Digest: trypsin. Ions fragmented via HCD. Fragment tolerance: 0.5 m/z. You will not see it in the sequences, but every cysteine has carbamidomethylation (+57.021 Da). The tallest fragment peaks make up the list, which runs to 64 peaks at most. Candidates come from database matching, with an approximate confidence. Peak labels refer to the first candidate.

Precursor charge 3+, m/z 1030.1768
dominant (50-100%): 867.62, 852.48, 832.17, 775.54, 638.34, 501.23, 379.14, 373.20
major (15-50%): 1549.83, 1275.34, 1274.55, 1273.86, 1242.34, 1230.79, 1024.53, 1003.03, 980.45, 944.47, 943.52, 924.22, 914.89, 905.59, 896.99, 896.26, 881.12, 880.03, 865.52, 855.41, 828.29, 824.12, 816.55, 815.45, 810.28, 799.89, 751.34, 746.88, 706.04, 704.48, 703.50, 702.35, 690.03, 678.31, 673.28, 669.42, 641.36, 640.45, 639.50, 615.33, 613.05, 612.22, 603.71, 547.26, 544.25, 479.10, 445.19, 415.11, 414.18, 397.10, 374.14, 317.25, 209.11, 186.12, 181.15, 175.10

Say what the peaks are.
373.20 y3, 867.62 y15 2+, 852.48 y7, 501.23 y4, 638.34 y5, 832.17 y14 2+, 775.54 y13 2+, 1274.55 y22 2+, 1024.53 prec-H2O 3+, 640.45 y10 2+, 1242.34 b11, 612.22 b6-NH3, 980.45 y8, 924.22 y16 2+, 1230.79 y21 2+, 397.10 b4-NH3, 547.26 y9 2+, 828.29 b8-NH3, 209.11 b2-NH3, 678.31 b12 2+, 414.18 b4, 1549.83 y13, 690.03 y11 2+, 905.59 b17 2+, 175.10 y1, 746.88 y12 2+, 751.34 y6, 374.14 y3 isotope

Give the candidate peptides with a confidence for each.
1. QPSTQSDTYSM[Oxidation]LALGNVWLQTLHQPTR | 0.99

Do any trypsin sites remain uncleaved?
No missed cleavages.

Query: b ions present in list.
b4, b11, b12 and b17.

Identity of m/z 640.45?
m/z 640.45 is labelled y10 2+, which refers to the last 10 residues (WLQTLHQPTR), charge 2+.